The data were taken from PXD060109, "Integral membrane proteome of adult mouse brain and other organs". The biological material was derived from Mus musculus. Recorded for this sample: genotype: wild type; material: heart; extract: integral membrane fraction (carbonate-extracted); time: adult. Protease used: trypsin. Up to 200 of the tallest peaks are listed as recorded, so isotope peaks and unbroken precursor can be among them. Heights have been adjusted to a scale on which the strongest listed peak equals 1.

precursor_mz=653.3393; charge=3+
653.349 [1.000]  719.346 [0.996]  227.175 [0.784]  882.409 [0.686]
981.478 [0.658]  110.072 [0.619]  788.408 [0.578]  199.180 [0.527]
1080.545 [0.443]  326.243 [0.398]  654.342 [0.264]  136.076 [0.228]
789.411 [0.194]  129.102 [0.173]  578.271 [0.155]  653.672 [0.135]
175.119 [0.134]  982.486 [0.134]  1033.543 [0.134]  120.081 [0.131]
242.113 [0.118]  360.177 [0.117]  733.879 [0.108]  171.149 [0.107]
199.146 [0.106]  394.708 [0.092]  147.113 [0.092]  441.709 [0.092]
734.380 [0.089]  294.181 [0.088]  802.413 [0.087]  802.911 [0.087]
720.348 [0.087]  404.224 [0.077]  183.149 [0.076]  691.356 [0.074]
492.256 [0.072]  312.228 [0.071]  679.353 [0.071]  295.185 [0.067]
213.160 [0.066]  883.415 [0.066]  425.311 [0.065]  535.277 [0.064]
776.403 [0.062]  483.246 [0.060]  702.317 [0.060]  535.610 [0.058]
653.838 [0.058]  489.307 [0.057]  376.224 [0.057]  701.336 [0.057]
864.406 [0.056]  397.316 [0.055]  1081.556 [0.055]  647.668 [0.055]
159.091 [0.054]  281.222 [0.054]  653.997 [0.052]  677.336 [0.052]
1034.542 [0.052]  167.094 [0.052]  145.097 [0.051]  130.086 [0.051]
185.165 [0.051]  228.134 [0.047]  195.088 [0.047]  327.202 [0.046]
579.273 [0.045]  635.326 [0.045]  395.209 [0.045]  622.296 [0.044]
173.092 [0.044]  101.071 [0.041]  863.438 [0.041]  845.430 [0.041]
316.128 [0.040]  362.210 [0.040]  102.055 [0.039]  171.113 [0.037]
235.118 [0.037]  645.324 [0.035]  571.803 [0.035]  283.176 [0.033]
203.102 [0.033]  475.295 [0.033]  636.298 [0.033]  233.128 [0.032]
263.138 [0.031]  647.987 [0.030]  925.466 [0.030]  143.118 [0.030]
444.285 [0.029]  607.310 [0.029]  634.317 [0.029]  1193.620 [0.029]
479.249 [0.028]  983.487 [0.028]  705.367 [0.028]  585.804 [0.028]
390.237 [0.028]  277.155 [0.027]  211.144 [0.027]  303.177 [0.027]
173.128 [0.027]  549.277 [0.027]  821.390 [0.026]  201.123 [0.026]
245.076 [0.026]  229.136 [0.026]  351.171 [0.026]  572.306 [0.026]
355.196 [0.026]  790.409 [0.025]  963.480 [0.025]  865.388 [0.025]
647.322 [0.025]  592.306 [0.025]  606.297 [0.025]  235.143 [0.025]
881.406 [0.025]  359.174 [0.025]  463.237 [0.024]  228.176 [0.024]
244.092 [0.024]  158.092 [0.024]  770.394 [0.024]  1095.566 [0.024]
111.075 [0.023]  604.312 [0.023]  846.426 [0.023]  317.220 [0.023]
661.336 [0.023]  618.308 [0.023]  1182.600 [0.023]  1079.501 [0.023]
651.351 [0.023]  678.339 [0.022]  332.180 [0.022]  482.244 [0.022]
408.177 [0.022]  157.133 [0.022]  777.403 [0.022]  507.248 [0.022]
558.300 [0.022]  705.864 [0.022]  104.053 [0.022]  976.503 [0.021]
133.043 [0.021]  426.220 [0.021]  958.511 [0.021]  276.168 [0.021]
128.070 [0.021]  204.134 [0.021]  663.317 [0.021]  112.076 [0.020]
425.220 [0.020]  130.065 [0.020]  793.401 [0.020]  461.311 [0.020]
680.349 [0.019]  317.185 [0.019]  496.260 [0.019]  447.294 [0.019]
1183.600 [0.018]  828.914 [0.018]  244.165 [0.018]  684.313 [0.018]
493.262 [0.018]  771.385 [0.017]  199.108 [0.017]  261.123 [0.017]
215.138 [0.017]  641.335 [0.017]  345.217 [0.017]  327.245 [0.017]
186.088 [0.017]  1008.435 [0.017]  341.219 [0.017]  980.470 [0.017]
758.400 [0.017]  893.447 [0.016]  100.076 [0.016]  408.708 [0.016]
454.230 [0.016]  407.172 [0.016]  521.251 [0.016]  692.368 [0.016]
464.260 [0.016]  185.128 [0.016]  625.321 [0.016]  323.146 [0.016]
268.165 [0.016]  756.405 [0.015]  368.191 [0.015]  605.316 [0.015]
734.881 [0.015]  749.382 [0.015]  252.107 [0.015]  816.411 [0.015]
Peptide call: (+27.99)-VNIHGGAVSLGHPIGMSGAR
Estimated confidence: 75%
Measured neutral mass: 1956.996 Da
Fragment ions: 110.07: immonium H, 788.41: y8, 789.41: y8+i, 578.27: y6, 175.12: y1, 1033.54: b11, 242.11: b2, 733.88: y16^2, 394.71: y8^2, 734.38: y16^2+i, 802.41: y17^2, 802.91: y17^2+i, 691.36: y7, 492.26: b4, 535.28: y17^3, 776.40: b8, 535.61: y17^3+i, 647.67: p-NH3^3, 677.34: b7, 1034.54: b11+i, 228.13: internal GAV, 327.20: a3, 579.27: y6+i, 395.21: y8^2+i, 863.44: b9, 845.43: b9-H2O, 925.47: y9, 705.37: y15^2, 585.80: b12^2, 303.18: y3, 549.28: b5, 355.20: b3, 790.41: y8+2i, 606.30: b6, 463.24: y9^2, 158.09: y1-NH3, 770.39: y8-H2O, 1095.57: y11, 111.08: immonium H+i, 846.43: b9-H2O+i, 1182.60: y12, 678.34: b7+i, 777.40: b8+i, 705.86: y15^2+i, 104.05: immonium M, 958.51: b10-H2O, 128.07: b1, 793.40: y17-H2O^2, 1183.60: y12+i, 493.26: b4+i, 771.39: y8-NH3, 641.34: y13^2, 186.09: internal GGA, 758.40: b8-H2O, 100.08: a1, 454.23: y9-H2O^2, 521.25: y5, 464.26: a4, 625.32: b13-H2O^2, 323.15: internal HGGA, 268.17: internal PIG, 734.88: y16^2+2i, 252.11: internal HGG